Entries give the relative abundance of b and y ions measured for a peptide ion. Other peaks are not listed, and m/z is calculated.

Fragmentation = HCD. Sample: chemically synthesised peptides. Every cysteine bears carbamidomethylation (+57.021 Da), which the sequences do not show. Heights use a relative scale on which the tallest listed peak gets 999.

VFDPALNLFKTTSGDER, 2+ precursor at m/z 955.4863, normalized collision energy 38
<peaks>
175.1190 <771> = y1
247.1441 <163> = b2
304.1616 <886> = y2
362.1711 <161> = b3
476.2100 <107> = y4
530.2609 <142> = b5
563.2420 <127> = y5
664.2897 <188> = y6
765.3373 <708> = y7
774.9045 <140> = y14²⁺
893.4323 <692> = y8
1040.5007 <999> = y9
1153.5848 <392> = y10
1267.6277 <664> = y11
1548.8016 <123> = y14
</peaks>

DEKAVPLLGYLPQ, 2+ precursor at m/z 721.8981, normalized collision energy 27
<peaks>
147.0764 <33> = y1
244.1292 <999> = y2
245.0768 <2> = b2
357.2133 <63> = y3
373.1718 <7> = b3
433.7527 <4> = b8²⁺
444.2089 <38> = b4
462.2635 <17> = b9²⁺
520.2766 <2> = y4
543.2773 <169> = b5
543.7951 <17> = b10²⁺
577.2980 <12> = y5
600.3372 <6> = b11²⁺
640.3301 <5> = b6
648.8635 <4> = b12²⁺
690.3821 <9> = y6
753.4141 <18> = b7
803.4662 <3> = y7
866.4982 <59> = b8
900.5189 <114> = y8
923.5197 <37> = b9
999.5873 <4> = y9
1070.6245 <1> = y10
1086.5830 <62> = b10
1199.6670 <260> = b11
</peaks>

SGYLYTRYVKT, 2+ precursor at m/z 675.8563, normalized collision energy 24
<peaks>
120.0655 <34> = y1
145.0608 <27> = b2
248.1605 <627> = y2
308.1241 <802> = b3
347.2289 <40> = y3
421.2082 <282> = b4
421.2138 <282> = b7²⁺
465.7558 <22> = y7²⁺
502.7455 <93> = b8²⁺
510.2922 <33> = y4
522.2979 <167> = y8²⁺
552.2797 <53> = b9²⁺
584.2715 <82> = b5
603.8295 <207> = y9²⁺
616.3271 <172> = b10²⁺
632.3402 <68> = y10²⁺
666.3933 <92> = y5
685.3192 <17> = b6
767.4410 <282> = y6
841.4203 <100> = b7
930.5043 <566> = y7
1004.4836 <180> = b8
1043.5884 <230> = y8
1103.5520 <999> = b9
1206.6517 <15> = y9
1231.6470 <25> = b10
</peaks>

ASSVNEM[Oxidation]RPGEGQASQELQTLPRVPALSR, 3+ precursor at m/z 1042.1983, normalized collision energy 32
<peaks>
159.0764 <37> = b2
175.1190 <639> = y1
246.1084 <39> = b3
262.1510 <82> = y2
446.2722 <39> = y4
448.2773 <182> = y8²⁺
459.2198 <33> = b5
504.8193 <153> = y9²⁺
543.3250 <278> = y5
555.3431 <129> = y10²⁺
588.2624 <51> = b6
619.3724 <62> = y11²⁺
642.3933 <132> = y6
675.9144 <716> = y12²⁺
715.8201 <34> = b14²⁺
804.4650 <57> = y14²⁺
823.3654 <39> = b16²⁺
847.9810 <82> = y15²⁺
883.4996 <146> = y16²⁺
887.8867 <50> = b17²⁺
891.3989 <164> = b8
895.5472 <70> = y8
976.0396 <702> = y18²⁺
1008.4580 <53> = b19²⁺
1117.5980 <999> = y21²⁺
1174.5157 <115> = b11
1475.7380 <71> = b28²⁺
</peaks>

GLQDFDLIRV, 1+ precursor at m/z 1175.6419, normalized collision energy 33
<peaks>
299.1714 <98> = b3
500.3555 <999> = y4
561.2667 <122> = b5
676.2937 <128> = b6
762.4509 <929> = y6
789.3777 <166> = b7
1058.5629 <200> = b9
</peaks>

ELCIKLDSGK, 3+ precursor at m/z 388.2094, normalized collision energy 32
<peaks>
147.1128 <297> = y1
204.1343 <395> = y2
243.1339 <12> = b2
291.1663 <999> = y3
324.1898 <279> = y6²⁺
380.7318 <161> = y7²⁺
406.1932 <511> = y4
460.7471 <444> = y8²⁺
517.2892 <25> = y9²⁺
519.2773 <828> = y5
647.3723 <648> = y6
760.4564 <91> = y7
920.4870 <8> = y8
</peaks>

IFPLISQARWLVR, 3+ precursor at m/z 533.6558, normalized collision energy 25
<peaks>
175.1190 <6> = y1
261.1598 <101> = b2
358.2125 <3> = b3
400.7481 <2> = y6²⁺
464.7774 <2> = y7²⁺
471.2966 <2> = b4
508.2934 <28> = y8²⁺
564.8354 <116> = y9²⁺
621.3775 <59> = y10²⁺
669.9039 <999> = y11²⁺
743.4380 <28> = y12²⁺
</peaks>

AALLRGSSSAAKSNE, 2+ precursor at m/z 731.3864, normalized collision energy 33
<peaks>
143.0815 <41> = b2
148.0604 <32> = y1
256.1656 <87> = b3
262.1034 <89> = y2
349.1354 <87> = y3
369.2496 <13> = b4
422.2378 <25> = b9²⁺
457.7563 <34> = b10²⁺
477.2303 <237> = y4
493.2749 <16> = b11²⁺
525.3508 <87> = b5
547.2653 <9> = y11²⁺
548.2675 <86> = y5
557.3224 <37> = b12²⁺
582.3722 <12> = b6
600.8384 <467> = b13²⁺
603.8073 <10> = y12²⁺
619.3046 <24> = y6
657.8599 <221> = b14²⁺
660.3493 <28> = y13²⁺
669.4042 <45> = b7
695.8679 <23> = y14²⁺
706.3366 <20> = y7
756.4363 <58> = b8
793.3687 <13> = y8
843.4683 <132> = b9
914.5054 <374> = b10
937.4221 <25> = y10
985.5425 <999> = b11
1093.5232 <18> = y11
1113.6375 <262> = b12
1200.6696 <37> = b13
1206.6073 <23> = y12
</peaks>

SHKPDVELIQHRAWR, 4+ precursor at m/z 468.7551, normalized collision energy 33
<peaks>
175.1190 <106> = y1
216.6213 <10> = y3²⁺
225.0982 <328> = b2
242.4700 <4> = y5³⁺
265.1328 <3> = b7³⁺
283.1401 <196> = b5²⁺
285.1562 <4> = y6³⁺
294.6719 <14> = y4²⁺
322.8509 <12> = y7³⁺
332.6743 <58> = b6²⁺
353.1932 <79> = b3
360.5456 <36> = y8³⁺
361.1983 <20> = y2
363.2013 <95> = y5²⁺
397.1956 <52> = b7²⁺
403.5598 <6> = y9³⁺
427.2306 <243> = y6²⁺
432.2354 <51> = y3
436.5826 <5> = y10³⁺
453.7376 <40> = b8²⁺
483.7727 <619> = y7²⁺
507.2758 <45> = y12³⁺
540.3147 <999> = y8²⁺
549.9741 <107> = y13³⁺
565.2729 <99> = b5
588.3365 <19> = y4
604.8360 <793> = y9²⁺
654.3702 <227> = y10²⁺
664.3413 <31> = b6
711.8837 <84> = y11²⁺
725.3954 <9> = y5
760.4100 <183> = y12²⁺
793.3839 <43> = b7
853.4540 <7> = y6
906.4680 <20> = b8
</peaks>

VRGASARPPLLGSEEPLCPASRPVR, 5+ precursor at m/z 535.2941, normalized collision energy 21
<peaks>
175.1190 <5> = y1
314.8361 <5> = y8³⁺
349.7065 <11> = b7²⁺
352.5308 <4> = y9³⁺
373.5646 <7> = b11³⁺
384.8817 <380> = y10³⁺
391.7352 <70> = y7²⁺
392.5718 <18> = b12³⁺
398.2328 <5> = b8²⁺
421.5825 <10> = b13³⁺
427.8959 <19> = y11³⁺
464.5966 <14> = b14³⁺
470.9101 <6> = y12³⁺
471.7505 <81> = y8²⁺
499.9208 <15> = y13³⁺
503.3012 <132> = b10²⁺
507.6108 <20> = b15³⁺
528.2925 <196> = y9²⁺
559.8433 <161> = b11²⁺
576.8190 <999> = y10²⁺
588.3540 <214> = b12²⁺
631.8701 <198> = b13²⁺
641.3403 <152> = y11²⁺
696.3913 <380> = b14²⁺
705.8616 <36> = y12²⁺
760.9126 <228> = b15²⁺
777.8883 <21> = y14²⁺
</peaks>

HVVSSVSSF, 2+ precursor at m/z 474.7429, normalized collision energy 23
<peaks>
166.0863 <999> = y1
237.1346 <109> = b2
253.1183 <935> = y2
305.1714 <65> = b6²⁺
336.2030 <69> = b3
340.1503 <248> = y3
348.6874 <98> = b7²⁺
392.2034 <21> = b8²⁺
423.2350 <52> = b4
439.2187 <20> = y4
510.2671 <213> = b5
609.3355 <596> = b6
613.2828 <6> = y6
696.3675 <753> = b7
783.3995 <448> = b8
</peaks>